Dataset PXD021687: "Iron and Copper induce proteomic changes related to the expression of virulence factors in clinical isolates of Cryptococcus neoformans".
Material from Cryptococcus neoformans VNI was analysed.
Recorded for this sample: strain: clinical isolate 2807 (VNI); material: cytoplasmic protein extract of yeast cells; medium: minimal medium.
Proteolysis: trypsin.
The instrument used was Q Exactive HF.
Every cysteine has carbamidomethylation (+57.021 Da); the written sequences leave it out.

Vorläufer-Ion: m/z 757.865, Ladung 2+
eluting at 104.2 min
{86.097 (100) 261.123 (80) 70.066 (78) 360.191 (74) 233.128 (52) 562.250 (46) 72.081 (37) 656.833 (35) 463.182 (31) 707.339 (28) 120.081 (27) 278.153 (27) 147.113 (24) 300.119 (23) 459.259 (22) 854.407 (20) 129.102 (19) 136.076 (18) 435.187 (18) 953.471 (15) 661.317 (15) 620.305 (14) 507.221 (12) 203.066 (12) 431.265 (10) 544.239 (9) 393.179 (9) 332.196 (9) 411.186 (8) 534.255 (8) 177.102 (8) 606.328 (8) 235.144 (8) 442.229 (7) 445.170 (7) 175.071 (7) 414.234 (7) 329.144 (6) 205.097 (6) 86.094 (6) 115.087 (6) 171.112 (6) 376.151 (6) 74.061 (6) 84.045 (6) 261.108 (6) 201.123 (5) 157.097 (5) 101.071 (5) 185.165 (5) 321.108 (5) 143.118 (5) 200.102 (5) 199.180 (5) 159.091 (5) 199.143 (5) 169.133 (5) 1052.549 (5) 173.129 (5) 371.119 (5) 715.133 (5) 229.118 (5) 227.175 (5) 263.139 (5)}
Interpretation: SDPYVVFSLNDMK
Confidence in the match: confident, 99%
Modified residues: none; Calculated mass: 1513.7123 Da; Backbone bonds with an ion: 11 of 12; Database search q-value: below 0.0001; Source protein: Transmembrane protein (CNAG_01824, J9W1P9); Position in protein: 1158-1170; Species: Cryptococcus neoformans; Residues the ladder does not order: S1-D2
Ions assigned: Imm-P = 70.066, Imm-V = 72.081, Imm-L/I = 86.097, Imm-F = 120.081, y1-H2O = 129.102, Imm-Y = 136.076, y1 = 147.113, int. SL-CO = 173.129, a2 = 175.071, int. VV = 199.143, int. SL = 201.123, b2 = 203.066, int. YV-CO = 235.144, y2-NH3 = 261.123, int. YV = 263.139, y2 = 278.153, b3 = 300.119, int. PYV = 360.191, y3-NH3 = 376.151, y3 = 393.179, a4 = 435.187, b4-H2O = 445.170, int. PYVV = 459.259, b4 = 463.182, y4 = 507.221, a5 = 534.255, b5-H2O = 544.239, b5 = 562.250, int. PYVVF = 606.328, y5 = 620.305, y11^2 = 656.833, b6 = 661.317, y6 = 707.339, y7 = 854.407, y8 = 953.471, y9 = 1052.549